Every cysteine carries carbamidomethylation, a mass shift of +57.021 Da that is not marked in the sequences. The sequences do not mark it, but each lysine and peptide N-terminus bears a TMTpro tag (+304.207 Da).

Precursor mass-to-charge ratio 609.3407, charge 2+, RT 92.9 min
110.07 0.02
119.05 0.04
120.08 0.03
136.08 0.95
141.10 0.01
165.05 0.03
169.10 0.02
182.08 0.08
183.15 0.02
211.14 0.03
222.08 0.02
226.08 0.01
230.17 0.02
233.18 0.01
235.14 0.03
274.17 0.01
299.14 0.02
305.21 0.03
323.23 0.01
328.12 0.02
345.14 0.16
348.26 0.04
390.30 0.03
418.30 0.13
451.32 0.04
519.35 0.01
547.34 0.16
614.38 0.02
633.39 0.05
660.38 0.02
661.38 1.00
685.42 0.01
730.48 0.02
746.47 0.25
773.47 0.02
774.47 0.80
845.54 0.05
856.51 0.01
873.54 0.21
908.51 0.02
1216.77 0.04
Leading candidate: LENLVYY
Probability: 0.50
Lower-ranked matches: LENIVYY 0.50
Precursor neutral mass: 1216.667 Da
Peaks accounted for under the best match: 136.08 imm. Y | 182.08 y1 | 305.21 intact tag | 345.14 y2 | 390.30 a1 | 418.30 b1 | 519.35 a2 | 547.34 b2 | 633.39 a3 | 661.38 b3 | 746.47 a4 | 774.47 b4 | 845.54 a5 | 856.51 b5-NH3 | 873.54 b5

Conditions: Sampled organism(s): Rattus norvegicus. The protein sample was treated with trypsin for digestion. Spectra from Q Exactive HF.